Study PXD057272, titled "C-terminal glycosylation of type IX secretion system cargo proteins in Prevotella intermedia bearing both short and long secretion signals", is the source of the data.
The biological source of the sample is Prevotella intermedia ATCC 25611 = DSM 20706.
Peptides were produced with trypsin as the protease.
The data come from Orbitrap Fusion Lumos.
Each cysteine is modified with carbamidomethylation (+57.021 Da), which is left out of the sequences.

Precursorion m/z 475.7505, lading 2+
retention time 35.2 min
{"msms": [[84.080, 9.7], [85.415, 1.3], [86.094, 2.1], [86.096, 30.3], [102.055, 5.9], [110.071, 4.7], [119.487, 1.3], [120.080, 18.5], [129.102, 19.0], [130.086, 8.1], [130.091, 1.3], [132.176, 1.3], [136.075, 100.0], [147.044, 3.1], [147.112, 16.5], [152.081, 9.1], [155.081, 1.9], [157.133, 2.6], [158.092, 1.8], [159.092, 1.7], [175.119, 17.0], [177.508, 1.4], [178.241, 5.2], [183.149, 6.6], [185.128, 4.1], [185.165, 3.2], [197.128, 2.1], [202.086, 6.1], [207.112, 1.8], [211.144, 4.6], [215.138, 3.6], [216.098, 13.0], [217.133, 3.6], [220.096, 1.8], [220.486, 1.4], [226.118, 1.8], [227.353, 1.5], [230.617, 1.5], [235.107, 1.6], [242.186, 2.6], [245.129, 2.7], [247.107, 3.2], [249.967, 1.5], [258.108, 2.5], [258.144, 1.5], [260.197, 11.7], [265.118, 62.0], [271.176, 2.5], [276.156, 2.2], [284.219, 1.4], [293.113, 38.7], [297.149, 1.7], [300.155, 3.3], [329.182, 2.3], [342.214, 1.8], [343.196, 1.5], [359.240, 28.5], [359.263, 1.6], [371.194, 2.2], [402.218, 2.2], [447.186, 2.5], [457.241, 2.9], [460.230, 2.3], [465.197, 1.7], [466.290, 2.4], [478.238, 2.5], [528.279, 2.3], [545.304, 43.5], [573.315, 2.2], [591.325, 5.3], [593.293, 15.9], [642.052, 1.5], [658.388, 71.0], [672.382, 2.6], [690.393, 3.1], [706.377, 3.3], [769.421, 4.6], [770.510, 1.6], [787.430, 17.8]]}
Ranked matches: {"YEIADALR": "99%"}
PTMs: none | Elemental formula: C42H67N11O14 | Theoretical neutral mass: 949.4869 Da | Error: -0.5 ppm | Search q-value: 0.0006 | Precursor neutral mass: 949.486 Da
Labelled peaks: L/I immonium at 86.10; E immonium at 102.06; Y immonium at 136.08; int(IA-28) at 157.13; y1-17 at 158.09; y1 at 175.12; int(IA) at 185.13; int(ADA) at 258.11; a2 at 265.12; y2-17 at 271.18; b2 at 293.11; int(IAD) at 300.16; y3-17 at 342.21; y3 at 359.24; int(IADA) at 371.19; y4-17 at 457.24; y5-17 at 528.28; y5 at 545.30; y6 at 658.39; y7-18 at 769.42; y7 at 787.43